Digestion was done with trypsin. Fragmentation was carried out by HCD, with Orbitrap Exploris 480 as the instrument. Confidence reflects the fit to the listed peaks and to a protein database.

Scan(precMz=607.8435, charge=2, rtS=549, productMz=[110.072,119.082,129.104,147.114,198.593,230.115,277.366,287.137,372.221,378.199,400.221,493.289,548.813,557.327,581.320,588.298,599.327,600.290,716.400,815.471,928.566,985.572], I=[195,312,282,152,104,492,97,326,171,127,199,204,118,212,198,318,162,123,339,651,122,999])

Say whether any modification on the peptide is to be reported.
Negative.

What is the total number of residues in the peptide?
It has 12 residues.

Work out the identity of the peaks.
  147.11 y1
  588.30 y6
  716.40 y7
  815.47 y8
  928.57 y9
  985.57 y10
  493.29 y10^2+
  557.33 y11^2+
  230.12 b2
  287.14 b3
  400.22 b4
  129.10 y1-H2O
  548.81 y11-NH3^2+
  599.33 p-NH3^2+

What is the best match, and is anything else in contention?
- TQGIVKGEGPTK - 99%

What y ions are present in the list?
y1, y6, y7, y8, y9, y10 and y11.

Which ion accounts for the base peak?
m/z 985.572 is y10: the last 10 residues (GIVKGEGPTK), charge 1+.

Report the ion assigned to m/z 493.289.
At m/z 493.289: y10^2+, corresponding to the last 10 residues (GIVKGEGPTK), charge 2+.